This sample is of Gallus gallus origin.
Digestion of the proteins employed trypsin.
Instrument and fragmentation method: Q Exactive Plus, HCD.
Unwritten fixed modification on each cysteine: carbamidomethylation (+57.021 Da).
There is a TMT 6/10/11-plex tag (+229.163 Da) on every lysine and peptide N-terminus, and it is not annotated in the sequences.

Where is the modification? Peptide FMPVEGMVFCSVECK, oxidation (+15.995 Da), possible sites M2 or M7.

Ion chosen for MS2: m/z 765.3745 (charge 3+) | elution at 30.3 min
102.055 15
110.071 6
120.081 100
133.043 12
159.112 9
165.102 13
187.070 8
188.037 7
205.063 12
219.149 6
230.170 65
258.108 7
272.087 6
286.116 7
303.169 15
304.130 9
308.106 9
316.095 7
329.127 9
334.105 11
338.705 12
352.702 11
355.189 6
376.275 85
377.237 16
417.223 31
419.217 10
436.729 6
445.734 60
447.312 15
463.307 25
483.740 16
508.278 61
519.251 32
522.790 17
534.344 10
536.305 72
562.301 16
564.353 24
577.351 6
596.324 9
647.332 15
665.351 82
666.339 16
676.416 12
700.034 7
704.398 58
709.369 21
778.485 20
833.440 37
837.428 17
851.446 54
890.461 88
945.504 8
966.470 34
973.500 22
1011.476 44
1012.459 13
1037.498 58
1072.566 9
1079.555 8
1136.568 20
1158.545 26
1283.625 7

b2 at 508.278, b4 at 704.398 and b6 at 890.461 can be explained by M7 but not by M2. The modification lies on M7, hence FMPVEGM(ox)VFCSVECK.

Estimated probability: 99%
Marked peaks:
102.055: imm. E
120.081: imm. F
133.043: imm. C(cam)
187.070: internal EG
205.063: internal GM(ox)
230.170: cleaved tag
304.130: internal GM(ox)V
308.106: internal FC
316.095: internal EGM(ox)-18
334.105: internal EGM(ox)
376.275: y1
377.237: b1
417.223: y5-18^2
508.278: b2
536.305: y2
647.332: y3-18
665.351: y3
704.398: b4
833.440: b5
851.446: y5
890.461: b6
973.500: b7-64
1011.476: y6
1037.498: b7
1072.566: b8-64
1136.568: b8
1158.545: y7
1283.625: b9